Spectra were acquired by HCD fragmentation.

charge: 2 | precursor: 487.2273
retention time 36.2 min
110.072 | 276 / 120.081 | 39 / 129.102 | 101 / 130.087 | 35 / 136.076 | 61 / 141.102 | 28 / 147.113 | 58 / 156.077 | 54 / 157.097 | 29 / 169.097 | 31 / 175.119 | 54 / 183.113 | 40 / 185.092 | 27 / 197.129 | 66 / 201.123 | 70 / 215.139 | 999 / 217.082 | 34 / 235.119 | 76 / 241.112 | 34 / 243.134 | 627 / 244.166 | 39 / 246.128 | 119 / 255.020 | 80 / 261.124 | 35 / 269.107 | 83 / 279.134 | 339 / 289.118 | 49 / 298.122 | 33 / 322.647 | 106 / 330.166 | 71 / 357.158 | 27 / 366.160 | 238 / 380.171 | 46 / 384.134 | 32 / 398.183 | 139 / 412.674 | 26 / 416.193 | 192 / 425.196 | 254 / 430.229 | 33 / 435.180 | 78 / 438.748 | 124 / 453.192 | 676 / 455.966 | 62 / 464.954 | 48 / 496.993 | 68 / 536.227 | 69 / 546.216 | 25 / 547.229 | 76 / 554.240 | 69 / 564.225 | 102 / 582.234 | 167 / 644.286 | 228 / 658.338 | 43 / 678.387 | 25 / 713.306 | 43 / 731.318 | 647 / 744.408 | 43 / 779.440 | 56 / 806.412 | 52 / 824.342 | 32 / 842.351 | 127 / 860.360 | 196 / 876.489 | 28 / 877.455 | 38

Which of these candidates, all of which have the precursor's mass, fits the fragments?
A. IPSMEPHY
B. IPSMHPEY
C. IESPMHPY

Candidate C: IESPMHPY.

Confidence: 0.99
Ion assignments: imm H 110.072; imm Y 136.076; internal SP-CO 157.097; internal SP 185.092; a2 215.139; internal ES 217.082; internal HP 235.119; internal MH-CO 241.112; b2 243.134; y2-H2O 261.124; internal MH 269.107; y2 279.134; y5^2 322.647; b3 330.166; y6-H2O^2 357.158; y6^2 366.160; y3-H2O 398.183; y3 416.193; internal SPMH 453.192; y4 547.229; y5 644.286; y6-H2O 713.306; y6 731.318; y7-H2O 842.351; y7 860.360